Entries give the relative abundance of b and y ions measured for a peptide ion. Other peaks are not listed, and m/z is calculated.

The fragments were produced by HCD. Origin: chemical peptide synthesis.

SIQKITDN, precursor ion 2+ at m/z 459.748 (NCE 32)
133.061 86 y1
201.123 58 b2
248.088 33 y2
329.182 14 b3
349.135 20 y3
462.219 13 y4
570.361 18 b5
590.314 61 y5
671.409 11 b6
718.373 100 y6
786.436 10 b7

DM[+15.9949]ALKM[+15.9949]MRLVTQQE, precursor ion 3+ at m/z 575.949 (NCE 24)
148.060 84 y1
263.070 20 b2
276.119 20 y2
334.107 12 b3
447.191 5 b4
505.225 11 y4
561.777 7 b9 2+
611.311 49 b10 2+
640.328 4 y10 2+
661.835 38 b11 2+
696.871 5 y11 2+
725.864 100 b12 2+
732.389 19 y12 2+
789.894 55 b13 2+
1004.519 5 y8

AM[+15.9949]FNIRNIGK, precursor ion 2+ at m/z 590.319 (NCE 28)
147.113 36 y1
204.134 45 y2
219.080 37 b2
317.218 8 y3
366.148 5 b3
431.261 7 y4
432.213 8 b7 2+
481.283 33 y8 2+
554.800 36 y9 2+
587.362 23 y5
700.446 15 y6
749.376 9 b6
814.489 32 y7
863.419 19 b7
961.558 100 y8
1033.525 24 b9

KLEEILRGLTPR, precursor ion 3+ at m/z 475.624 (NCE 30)
175.119 1 y1
242.186 3 b2
406.759 1 y7 2+
441.774 1 b7 2+
463.301 7 y8 2+
470.285 85 b8 2+
527.822 12 y9 2+
543.325 3 y5
577.351 2 b10 2+
592.343 74 y10 2+
648.885 100 y11 2+

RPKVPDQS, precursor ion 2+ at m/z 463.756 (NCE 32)
106.050 9 y1
234.108 15 y2
254.161 13 b2
289.692 17 b5 2+
347.206 39 b6 2+
382.256 19 b3
411.235 25 b7 2+
446.188 36 y4
481.325 100 b4
693.404 62 b6

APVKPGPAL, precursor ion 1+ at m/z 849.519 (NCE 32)
169.097 18 b2
268.166 16 b3
300.192 20 y3
357.213 9 y4
396.261 11 b4
454.266 100 y5
493.313 4 b5
550.335 5 b6
582.361 21 y6
647.388 1 b7
681.429 2 y7
718.425 4 b8
778.482 2 y8

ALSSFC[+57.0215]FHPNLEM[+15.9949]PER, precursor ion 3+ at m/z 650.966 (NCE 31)
175.119 4 y1
185.128 29 b2
272.160 4 b3
401.214 7 y3
501.240 6 y8 2+
548.250 5 y4
569.769 6 y9 2+
643.303 5 y10 2+
677.292 3 y5
723.319 18 y11 2+
790.376 3 y6
796.853 23 y12 2+
840.369 27 y13 2+
883.885 100 y14 2+
888.890 5 b15 2+
904.419 3 y7
940.427 1 y15 2+
1001.472 42 y8
1138.531 5 y9

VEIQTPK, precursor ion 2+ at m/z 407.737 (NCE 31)
147.113 12 y1
229.118 51 b2
244.166 100 y2
345.213 49 y3
473.272 17 y4
586.356 90 y5
715.398 87 y6

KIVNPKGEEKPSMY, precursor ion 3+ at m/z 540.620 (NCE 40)
182.081 100 y1
242.186 24 b2
313.122 59 y2
341.255 24 b3
400.154 12 y3
455.298 12 b4
497.206 100 y4
498.280 6 b9 2+
534.755 29 y9 2+
552.350 12 b5
562.327 6 b10 2+
583.282 65 y10 2+
625.301 29 y5
640.303 24 y11 2+
689.837 18 y12 2+
746.379 18 y13 2+
754.344 18 y6
940.408 65 y8
995.552 18 b9
1068.503 12 y9
1165.556 24 y10

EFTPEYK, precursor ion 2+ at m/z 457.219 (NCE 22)
147.113 4 y1
268.639 14 y4 2+
277.118 4 b2
310.176 15 y2
319.163 14 y5 2+
536.271 100 y4
637.319 25 y5
784.388 1 y6

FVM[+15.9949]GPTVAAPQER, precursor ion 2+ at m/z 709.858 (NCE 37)
175.119 16 y1
247.144 30 b2
304.162 3 y2
394.180 13 b3
432.220 2 y3
451.201 2 b4
484.762 4 y9 2+
529.273 45 y4
600.310 32 y5
671.347 88 y6
770.416 27 y7
871.463 17 y8
968.516 53 y9
1025.537 100 y10
1172.573 6 y11

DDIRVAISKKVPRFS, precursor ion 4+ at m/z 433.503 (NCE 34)
106.050 22 y1
231.061 11 b2
250.627 8 b4 2+
253.118 3 y2
253.640 8 y4 2+
300.161 2 b5 2+
316.859 1 y8 3+
354.554 2 y9 3+
367.221 8 y6 2+
378.233 1 y10 3+
409.219 4 y3
431.269 12 y7 2+
463.289 13 y12 3+
474.785 33 y8 2+
500.246 18 b4
500.984 38 y13 3+
506.272 100 y4
531.327 20 y9 2+
539.326 16 y14 3+
566.846 15 y10 2+
599.315 10 b5
605.341 46 y5
616.380 4 y11 2+
670.352 10 b6
733.436 38 y6
861.531 2 y7
948.562 4 y8

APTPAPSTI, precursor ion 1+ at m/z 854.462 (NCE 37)
132.102 3 y1
169.097 55 b2
233.150 34 y2
270.145 36 b3
320.182 12 y3
367.198 20 b4
417.234 100 y4
438.235 12 b5
488.271 12 y5
585.324 18 y6
686.372 2 y7
783.425 1 y8